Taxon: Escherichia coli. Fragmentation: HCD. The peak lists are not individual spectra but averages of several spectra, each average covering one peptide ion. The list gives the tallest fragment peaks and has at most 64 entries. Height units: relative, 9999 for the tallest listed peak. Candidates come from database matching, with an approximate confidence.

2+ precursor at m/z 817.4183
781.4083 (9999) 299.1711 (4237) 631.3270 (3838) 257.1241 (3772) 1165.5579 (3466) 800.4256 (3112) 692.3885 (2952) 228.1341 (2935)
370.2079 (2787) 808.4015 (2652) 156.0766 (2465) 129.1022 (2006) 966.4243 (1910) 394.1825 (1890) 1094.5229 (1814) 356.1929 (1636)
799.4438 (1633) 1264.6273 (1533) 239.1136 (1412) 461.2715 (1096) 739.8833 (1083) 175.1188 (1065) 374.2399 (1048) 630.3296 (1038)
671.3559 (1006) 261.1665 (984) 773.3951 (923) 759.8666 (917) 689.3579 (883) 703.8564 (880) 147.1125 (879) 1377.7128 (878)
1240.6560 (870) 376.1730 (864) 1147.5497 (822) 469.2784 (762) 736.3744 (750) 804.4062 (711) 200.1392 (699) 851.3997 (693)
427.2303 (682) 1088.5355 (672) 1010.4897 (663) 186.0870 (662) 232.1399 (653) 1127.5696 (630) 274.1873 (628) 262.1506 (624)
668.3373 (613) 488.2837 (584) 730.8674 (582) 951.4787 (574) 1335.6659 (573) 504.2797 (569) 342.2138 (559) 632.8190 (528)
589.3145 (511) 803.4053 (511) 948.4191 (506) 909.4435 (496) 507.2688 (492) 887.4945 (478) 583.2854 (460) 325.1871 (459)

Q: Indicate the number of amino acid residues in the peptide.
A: Residues: 15.

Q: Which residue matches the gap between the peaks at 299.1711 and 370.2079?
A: The step is 71.0368; alanine (A) has residue mass 71.0371 and matches it.

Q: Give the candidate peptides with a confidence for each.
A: INAAVAKDDTQIHTH (confidence 99%)

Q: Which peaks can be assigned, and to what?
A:
y1 156.0766
y2 257.1241
y3 394.1825
y4 507.2688
y6 736.3744
y7 851.3997
y8 966.4243
y9 1094.5229
y10 1165.5579
y10++ 583.2854
y11 1264.6273
y11++ 632.8190
y12 1335.6659
y12++ 668.3373
y13++ 703.8564
b2 228.1341
b3 299.1711
b4 370.2079
b5 469.2784
b11 1127.5696
b12 1240.6560
b13 1377.7128
b13++ 689.3579
b14++ 739.8833
y2-H2O 239.1136
y3-H2O 376.1730
y8-H2O 948.4191
y10-H2O 1147.5497
a2 200.1392
a4 342.2138
int. NA 186.0870
int. NAAV 356.1929

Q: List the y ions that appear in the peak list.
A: y1, y2, y3, y4, y6, y7, y8, y9, y10, y11, y12 and y13.

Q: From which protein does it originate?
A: 5-methyltetrahydropteroyltriglutamate--homocysteine methyltransferase (metE, P25665), residues 627 to 641.